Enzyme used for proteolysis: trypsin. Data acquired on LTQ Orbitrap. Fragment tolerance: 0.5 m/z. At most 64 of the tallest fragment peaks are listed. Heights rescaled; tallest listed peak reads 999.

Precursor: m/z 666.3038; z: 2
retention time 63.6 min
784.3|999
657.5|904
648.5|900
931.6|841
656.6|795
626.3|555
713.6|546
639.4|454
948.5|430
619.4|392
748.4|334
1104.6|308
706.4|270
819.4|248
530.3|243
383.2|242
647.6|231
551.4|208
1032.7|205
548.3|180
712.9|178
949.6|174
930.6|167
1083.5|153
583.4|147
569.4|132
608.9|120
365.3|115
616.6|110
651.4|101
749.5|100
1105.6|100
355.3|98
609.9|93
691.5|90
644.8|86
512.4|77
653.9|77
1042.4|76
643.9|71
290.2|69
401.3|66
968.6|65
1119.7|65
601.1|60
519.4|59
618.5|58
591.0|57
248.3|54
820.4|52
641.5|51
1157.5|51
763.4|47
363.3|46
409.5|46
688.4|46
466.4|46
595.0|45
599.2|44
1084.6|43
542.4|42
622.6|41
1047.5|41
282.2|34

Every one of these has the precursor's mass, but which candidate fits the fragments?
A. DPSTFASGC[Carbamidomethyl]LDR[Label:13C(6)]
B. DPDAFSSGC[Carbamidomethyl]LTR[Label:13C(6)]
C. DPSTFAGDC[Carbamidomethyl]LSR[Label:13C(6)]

A: DPSTFASGC[Carbamidomethyl]LDR[Label:13C(6)]. Matches (b and y ions) = 15 for A, 3 for B and 11 for C.

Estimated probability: 0.99
Fragment matches: 784.3 is y7, 657.5 is p-H2O^2+, 931.6 is y8, 626.3 is y5, 713.6 is y6, 619.4 is b6, 706.4 is b7, 530.3 is b5-H2O, 383.2 is b4-H2O, 551.4 is y4-H2O or y10-H2O^2+, 1032.7 is y9, 548.3 is b5, 569.4 is y4, 608.9 is y11^2+, 401.3 is b4, 1119.7 is y10, 763.4 is b8, 409.5 is y3, 688.4 is b7-H2O, 466.4 is y8^2+, 282.2 is b3-H2O